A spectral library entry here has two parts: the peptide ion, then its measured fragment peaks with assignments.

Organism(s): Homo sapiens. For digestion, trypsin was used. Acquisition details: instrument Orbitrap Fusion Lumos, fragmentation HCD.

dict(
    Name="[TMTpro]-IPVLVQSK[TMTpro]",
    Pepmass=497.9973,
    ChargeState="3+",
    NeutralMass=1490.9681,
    peak_mz=[110.071,117.102,136.076,159.092,169.133,171.076,178.408,185.165,197.128,198.087,199.071,211.108,213.160,216.098,226.164,228.134,230.170,232.177,233.180,258.179,269.680,305.214,310.212,315.699,316.191,324.704,333.709,357.181,364.255,388.288,390.304,417.296,418.299,420.241,440.283,451.320,507.274,515.352,520.342,537.350,538.352,548.337,564.405,576.368,586.426,613.418,614.420,631.374,648.400,649.385,666.411,689.452,699.510,726.501,727.504,730.443,760.490,765.479,826.573],
    RelativeIntensity=[18,18,25,17,12,30,122,43,15,11,23,19,19,13,27,62,42,11,18,46,38,99,19,25,46,144,17,12,16,24,118,33,1000,11,11,292,16,48,29,18,578,14,11,18,98,26,918,32,77,189,275,17,49,13,558,14,15,73,63],
    ann=["","","","","internal PV-CO","","","internal VL-CO","internal PV","internal QS-H2O","","","internal VL","internal QS","y1^2","internal VQ","","","","","y2^2","tag ion","internal PVL","","","y3-H2O^2","y3^2","","","","a1","","b1","","","y1","","b2","y2-H2O","","y2","","","","a3","","b3","","y3-H2O","y3-NH3","y3","","a4","","b4","","","y4","b5"]
)
Assignment confidence: 0.99

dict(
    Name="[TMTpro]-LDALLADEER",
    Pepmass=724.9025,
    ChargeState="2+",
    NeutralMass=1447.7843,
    peak_mz=[116.071,143.075,143.632,143.743,143.747,143.855,156.113,158.093,159.092,175.119,178.404,178.411,199.788,230.170,233.180,269.125,271.177,287.135,300.155,304.162,305.214,324.779,357.193,384.260,390.305,392.247,403.223,415.194,415.771,418.299,433.205,437.736,441.283,443.912,458.309,463.321,491.316,524.774,531.206,533.326,548.231,592.361,604.364,619.266,620.358,627.360,644.387,689.452,692.885,709.907,715.425,715.902,716.356,717.448,732.355,734.401,777.444,805.438,812.439,828.314,829.468,830.531,845.433,891.681,901.568,916.473,919.481,929.758,958.511,991.516,1000.482,1014.471,1016.595,1031.500,1048.538,1057.578,1144.604,1145.632,1161.623,1198.612,1201.628,1216.638,1217.625,1219.647,1269.657,1270.647,1273.647,1274.676,1276.667,1286.678,1287.675,1288.671,1291.685,1292.691,1293.693,1315.670,1317.665,1319.677,1320.685,1322.694],
    RelativeIntensity=[17,15,17,18,15,18,16,46,50,323,150,356,18,86,28,17,59,17,13,159,48,13,15,18,27,67,24,15,17,53,210,14,20,12,24,14,46,20,14,118,20,13,77,25,53,15,24,15,37,13,29,71,17,150,32,75,20,153,24,14,122,78,24,13,32,290,47,15,60,43,13,16,112,95,197,59,66,46,57,18,27,55,18,129,45,95,19,106,113,210,604,752,477,985,1000,36,70,43,96,87],
    ann=["","","","","","","","y1-NH3","","y1","","","","","","","","y2-NH3","internal DAL","y2","tag ion","","","","a1","","","y3-H2O","","b1","y3","","","","","","","","y4-NH3","b2","y4","","b3","y5","","","","a4","","","","","","b4","y6","","","","","","","b5","y7","","b6","y8","","","","","","y9-NH3","b7","y9","","","","b8","","","","","","","","","","b9","","","","","","","","","","","",""]
)
Assignment confidence: 0.99

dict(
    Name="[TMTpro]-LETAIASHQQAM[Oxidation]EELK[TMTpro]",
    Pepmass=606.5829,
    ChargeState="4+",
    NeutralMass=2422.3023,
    peak_mz=[110.071,120.081,138.055,159.091,178.403,178.410,197.128,227.102,230.170,233.180,241.082,259.075,259.092,266.125,277.085,282.705,284.124,305.214,315.693,323.225,351.211,360.216,388.288,392.246,406.128,416.759,418.299,424.194,450.317,451.320,452.278,462.257,475.320,481.215,498.261,498.762,508.342,538.352,547.342,550.325,552.253,555.318,556.296,556.630,564.324,564.404,572.836,579.379,590.312,599.310,609.390,611.351,614.354,622.356,623.290,628.352,630.379,636.866,648.389,675.436,678.384,683.375,683.874,692.382,693.447,701.414,714.404,718.895,719.427,719.889,727.900,735.440,736.373,758.473,769.419,770.325,792.909,796.908,801.418,804.475,822.484,832.511,833.940,834.441,851.943,852.442,865.939,866.440,898.461,899.367,903.547,930.461,930.962,953.416,972.570,990.579,995.515,996.518,1024.455,1127.639],
    RelativeIntensity=[72,19,19,43,42,296,30,21,50,21,44,25,46,25,58,50,22,68,36,26,64,26,51,21,26,41,105,19,34,1000,22,23,35,20,26,48,38,55,113,30,47,37,29,39,37,507,85,27,19,32,36,30,27,57,42,154,92,74,151,45,43,25,31,356,94,36,22,26,365,43,320,26,21,21,68,25,23,21,132,30,90,93,43,50,20,25,79,134,32,24,75,57,104,24,26,66,31,41,48,27],
    ann=["H immonium","","","","","","","","","","internal EE-H2O","internal M[Oxidation]E-H2O","internal EE","internal HQ","internal M[Oxidation]E","y2^2","","tag ion","","","","","","","internal M[Oxidation]EE","","b1","internal ASHQ","","y1","","","","internal SHQQ","","","","","b2","","","b8-H2O^2","","","b8^2","y2","","","","","","","","","","b9^2","b3-H2O","","b3","y3-H2O","","b10-H2O^2","b10-NH3^2","b10^2","y3","b4-H2O","","b11-H2O^2","b4","","b11^2","","","","","","b12-NH3^2","","b12^2","y4-H2O","y4","b5","","","","","b13^2","b13^2+i","","","b6","b14^2","b14^2+i","","b7-H2O","b7","","","","b8"]
)
Assignment confidence: 0.99

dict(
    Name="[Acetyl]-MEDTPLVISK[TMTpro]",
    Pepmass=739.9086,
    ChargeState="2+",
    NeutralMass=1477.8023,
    peak_mz=[146.064,171.077,174.058,178.400,178.406,178.413,178.416,181.097,183.149,185.165,189.087,199.071,211.144,213.160,217.082,227.066,229.154,230.170,233.180,245.077,268.130,282.108,282.218,294.182,296.124,300.119,302.099,303.101,305.215,310.103,310.213,312.192,318.130,328.114,346.125,381.141,383.265,388.288,390.134,395.302,399.151,404.283,408.159,411.260,418.128,423.297,427.218,451.321,473.170,475.149,480.824,481.327,483.155,491.181,501.165,510.329,519.175,520.343,537.349,538.250,538.352,570.224,572.202,598.218,616.228,620.394,633.426,637.318,650.433,651.436,662.416,711.302,712.304,729.312,733.479,750.504,811.375,863.589,864.592,929.143,943.632,960.641,961.644,1062.690,1093.607,1177.716],
    RelativeIntensity=[125,24,141,23,577,123,26,11,255,44,21,30,390,15,118,119,11,49,26,255,13,51,48,10,26,54,11,92,48,43,316,42,38,185,100,20,13,28,11,33,13,11,12,35,183,39,22,398,38,34,23,51,14,45,196,16,342,24,18,15,1000,18,18,122,43,16,17,14,18,893,34,26,33,38,16,287,17,43,69,15,15,275,424,17,11,13],
    ann=["a1","","b1","","","","","","internal PL-CO","internal LV-CO","internal DT-CO","internal DT-H2O","internal PL","internal LV","internal DT","internal ED-H2O","","","","internal ED","","","","internal TPL-H2O","","","","b2","tag ion","","internal PLV","internal TPL","","internal EDT-H2O","internal EDT","","","","a3","","","","","internal TPLV","b3","y5-H2O^2","internal DTPL","y1","","","y6^2","","","a4","b4-H2O","internal PLVIS","b4","y2-H2O","","","y2","","","b5-H2O","b5","","y3-H2O","","","y3","","b6-H2O","","b6","y4-NH3","y4","","y5","","","","y6","","","",""]
)
Assignment confidence: 0.99